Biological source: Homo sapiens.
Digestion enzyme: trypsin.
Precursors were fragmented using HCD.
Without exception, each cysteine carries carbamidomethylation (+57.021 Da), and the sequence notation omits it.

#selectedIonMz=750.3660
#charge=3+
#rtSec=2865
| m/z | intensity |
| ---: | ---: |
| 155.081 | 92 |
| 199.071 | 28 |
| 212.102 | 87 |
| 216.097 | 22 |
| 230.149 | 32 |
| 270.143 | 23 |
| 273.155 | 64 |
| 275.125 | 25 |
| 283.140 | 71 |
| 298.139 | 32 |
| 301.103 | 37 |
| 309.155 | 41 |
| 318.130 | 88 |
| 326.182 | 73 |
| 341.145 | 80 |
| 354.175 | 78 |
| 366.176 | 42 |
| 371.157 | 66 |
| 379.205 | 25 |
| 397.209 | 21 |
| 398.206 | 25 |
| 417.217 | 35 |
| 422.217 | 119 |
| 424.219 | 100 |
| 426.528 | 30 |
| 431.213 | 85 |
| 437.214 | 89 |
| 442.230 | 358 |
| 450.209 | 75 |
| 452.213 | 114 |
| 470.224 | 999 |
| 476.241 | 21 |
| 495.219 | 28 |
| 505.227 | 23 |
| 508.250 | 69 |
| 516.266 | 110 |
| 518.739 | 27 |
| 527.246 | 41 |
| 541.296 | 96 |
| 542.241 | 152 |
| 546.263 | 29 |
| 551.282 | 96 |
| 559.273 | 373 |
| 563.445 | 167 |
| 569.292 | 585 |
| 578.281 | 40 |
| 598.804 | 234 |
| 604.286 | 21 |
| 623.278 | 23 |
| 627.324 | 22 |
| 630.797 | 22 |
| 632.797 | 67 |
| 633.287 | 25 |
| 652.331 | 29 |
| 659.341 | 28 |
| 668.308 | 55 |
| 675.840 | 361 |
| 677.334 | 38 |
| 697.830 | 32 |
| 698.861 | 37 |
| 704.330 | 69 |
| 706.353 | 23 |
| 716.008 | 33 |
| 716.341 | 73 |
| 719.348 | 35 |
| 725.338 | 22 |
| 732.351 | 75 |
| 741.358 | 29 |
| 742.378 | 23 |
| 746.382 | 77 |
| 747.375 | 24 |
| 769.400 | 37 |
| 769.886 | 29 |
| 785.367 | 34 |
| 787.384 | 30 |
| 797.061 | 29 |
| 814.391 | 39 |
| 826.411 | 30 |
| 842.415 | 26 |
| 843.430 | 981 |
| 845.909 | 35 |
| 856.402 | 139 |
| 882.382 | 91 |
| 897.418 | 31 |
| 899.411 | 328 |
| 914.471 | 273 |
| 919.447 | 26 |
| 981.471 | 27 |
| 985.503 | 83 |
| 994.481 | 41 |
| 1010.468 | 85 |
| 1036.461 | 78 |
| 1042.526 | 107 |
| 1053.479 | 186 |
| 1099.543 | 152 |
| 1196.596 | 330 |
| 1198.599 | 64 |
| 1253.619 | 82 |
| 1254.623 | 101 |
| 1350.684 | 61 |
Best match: (carb)-HHLQPENPGPGGAAPSLEQNR - 99%
Molecular formula: C94H145N33O32
Theoretical neutral mass: 2248.0733 Da
Explained intensity: 55%
Observed mass: 2248.076 Da
Fragment assignments: PG internal at 155.08, NP internal at 212.10, PGGA internal at 283.14, PGPG internal at 309.16, b2 at 318.13, PEN internal at 341.15, PGGAA internal at 354.18, NPGP internal at 366.18, HLQ internal at 379.21, y3 at 417.22, y7^2 at 422.22, b3 at 431.21, PGPGGA internal at 437.21, b7^2 at 450.21, PENPG internal at 495.22, b9-17^2 at 518.74, b9^2 at 527.25, b4-17 at 542.24, y4 at 546.26, b4 at 559.27, y12^2 at 598.80, b11^2 at 604.29, y13^2 at 627.32, b12^2 at 632.80, y5 at 659.34, b13^2 at 668.31, y14^2 at 675.84, y6 at 746.38, b6 at 785.37, y7-17 at 826.41, y7 at 843.43, y17^2 at 845.91, b7-17 at 882.38, b7 at 899.41, y8 at 914.47, y9 at 985.50, b9-17 at 1036.46, y10 at 1042.53, b9 at 1053.48, y11 at 1099.54, y12 at 1196.60, y13 at 1253.62, y13+i at 1254.62, y14 at 1350.68